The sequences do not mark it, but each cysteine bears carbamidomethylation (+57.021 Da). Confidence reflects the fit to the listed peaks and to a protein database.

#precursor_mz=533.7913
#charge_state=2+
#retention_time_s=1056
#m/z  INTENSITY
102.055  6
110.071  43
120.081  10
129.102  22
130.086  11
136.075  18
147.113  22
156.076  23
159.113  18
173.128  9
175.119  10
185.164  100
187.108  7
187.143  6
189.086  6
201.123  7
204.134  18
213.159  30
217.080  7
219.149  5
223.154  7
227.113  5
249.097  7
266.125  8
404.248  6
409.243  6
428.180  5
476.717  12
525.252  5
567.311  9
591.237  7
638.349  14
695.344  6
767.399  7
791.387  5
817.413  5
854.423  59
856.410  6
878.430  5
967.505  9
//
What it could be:
1. VLSEAGTYVK (prob. 99%)
Modified residues: none
Formula: C48H79N11O16
Precursor mass error: -2.4 ppm
Explained intensity: 59%
Cleavages seen: 6 of 9
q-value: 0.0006
Observed mass: 1065.568 Da
Stretches of unproven order: S3-E4, G6-T7, Y8-V9
Explained peaks: 185.16: a2, 854.42: y8, 213.16: b2, 147.11: y1, 129.10: y1-18, 136.08: immonium Y, 638.35: y6, 130.09: y1-17, 967.51: y9, 567.31: y5, 173.13: int. LS-28, 201.12: int. LS, 217.08: int. SE, 409.24: y3, 189.09: int. SE-28, 102.06: immonium E

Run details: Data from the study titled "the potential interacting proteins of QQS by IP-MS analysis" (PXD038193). Sampled organism(s): Arabidopsis thaliana. Sample conditions: material: anthers; time: flower stage 12-15; genotype: QQS overexpression (35S:QQS-GFP); extract: anti-GFP immunoprecipitation. Digestion enzyme: trypsin. Setup: LTQ, HCD.